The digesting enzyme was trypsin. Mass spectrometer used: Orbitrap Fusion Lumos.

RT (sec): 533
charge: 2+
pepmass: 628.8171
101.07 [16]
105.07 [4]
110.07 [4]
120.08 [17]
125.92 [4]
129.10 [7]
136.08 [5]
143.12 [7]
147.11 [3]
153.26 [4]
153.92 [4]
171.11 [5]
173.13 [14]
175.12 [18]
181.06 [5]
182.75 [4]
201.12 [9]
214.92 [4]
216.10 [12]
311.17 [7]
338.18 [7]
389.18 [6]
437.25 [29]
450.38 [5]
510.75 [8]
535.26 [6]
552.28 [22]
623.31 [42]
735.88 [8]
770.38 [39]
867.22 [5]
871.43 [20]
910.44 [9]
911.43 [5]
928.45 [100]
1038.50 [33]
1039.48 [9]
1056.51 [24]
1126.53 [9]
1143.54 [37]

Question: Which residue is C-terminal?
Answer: Arginine (R)

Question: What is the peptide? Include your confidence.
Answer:
- ISQGTFADVYR (prob. 0.99)

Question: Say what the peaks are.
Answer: 101.07 -> Imm-Q, 120.08 -> Imm-F, 136.08 -> Imm-Y, 173.13 -> a2, 175.12 -> y1, 201.12 -> b2, 216.10 -> internal SQ, 311.17 -> b3-H2O, 338.18 -> y2, 437.25 -> y3, 552.28 -> y4, 623.31 -> y5, 770.38 -> y6, 871.43 -> y7, 910.44 -> y8-H2O, 911.43 -> y8-NH3, 928.45 -> y8, 1038.50 -> y9-H2O, 1039.48 -> y9-NH3, 1056.51 -> y9, 1126.53 -> y10-NH3, 1143.54 -> y10

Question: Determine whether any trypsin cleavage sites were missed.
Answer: No.

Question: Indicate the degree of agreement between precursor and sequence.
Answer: theoretical_mz=628.8171; error=0.0 ppm.

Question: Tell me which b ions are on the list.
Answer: b2.